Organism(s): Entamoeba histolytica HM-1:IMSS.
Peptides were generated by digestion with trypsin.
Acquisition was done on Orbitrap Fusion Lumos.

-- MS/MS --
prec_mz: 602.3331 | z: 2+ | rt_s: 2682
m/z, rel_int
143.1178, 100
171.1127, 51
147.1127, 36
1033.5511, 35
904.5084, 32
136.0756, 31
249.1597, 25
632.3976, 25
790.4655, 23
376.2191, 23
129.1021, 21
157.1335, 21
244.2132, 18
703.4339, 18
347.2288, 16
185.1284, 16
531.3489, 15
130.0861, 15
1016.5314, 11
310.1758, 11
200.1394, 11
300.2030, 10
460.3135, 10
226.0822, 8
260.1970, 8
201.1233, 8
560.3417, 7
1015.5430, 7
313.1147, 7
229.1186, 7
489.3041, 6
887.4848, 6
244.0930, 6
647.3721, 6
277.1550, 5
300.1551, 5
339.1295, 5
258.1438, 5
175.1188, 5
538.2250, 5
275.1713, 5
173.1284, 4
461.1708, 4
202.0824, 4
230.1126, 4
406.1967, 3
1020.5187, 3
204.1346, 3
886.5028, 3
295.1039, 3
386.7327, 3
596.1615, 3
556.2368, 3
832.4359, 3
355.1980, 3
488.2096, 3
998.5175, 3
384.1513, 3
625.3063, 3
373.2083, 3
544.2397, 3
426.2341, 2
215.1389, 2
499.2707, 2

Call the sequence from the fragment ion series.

For the precursor at m/z 602.3331 in charge state 2+, the neutral mass is 1202.652 Da.

y series, C-terminal residue first, counted from water plus a proton (19.018):
y1 147.1127: +128.0949 = K
y2 260.1970: +113.0843 = L/I
y3 347.2288: +87.0318 = S
y4 460.3135: +113.0847 = L/I
y5 531.3489: +71.0354 = A
y6 632.3976: +101.0487 = T
y7 703.4339: +71.0363 = A
y8 790.4655: +87.0316 = S
y9 904.5084: +114.0429 = N
y10 1033.5511: +129.0427 = E
Last y -> MH+ (whole peptide): 170.11 = tentatively A + V, or G + L/I, order unknown

For the b series, read from the N-terminus and start from a proton (1.007):
b2 171.1127: +170.1054 = tentatively A + V, or G + L/I, order unknown
b3 300.1551: +129.0424 = E

Together the steps give [gap 170.1054]ENSATALSLK, with each open stretch written as its mass. L is written for L/I.

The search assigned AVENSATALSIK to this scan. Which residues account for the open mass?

- AV: calculated 170.106, observed 170.1054
Its calculated mass is 1202.651 Da, and the precursor gives 1202.652.

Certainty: 99%
Fragment ions:
y1-H2O: 129.1021
y1-NH3: 130.0861
a2: 143.1178
y1: 147.1127
AL-CO internal: 157.1335
b2: 171.1127
LS-CO internal: 173.1284
AL internal: 185.1284
LS internal: 201.1233
NS internal: 202.0824
EN-H2O internal: 226.0822
VE internal: 229.1186
EN internal: 244.0930
y2: 260.1970
b3: 300.1551
y3: 347.2288
TALS internal: 373.2083
y8-H2O 2+: 386.7327
y4: 460.3135
y5: 531.3489
y6: 632.3976
y7: 703.4339
y8: 790.4655
y9-H2O: 886.5028
y9-NH3: 887.4848
y9: 904.5084
y10-H2O: 1015.5430
y10-NH3: 1016.5314
y10: 1033.5511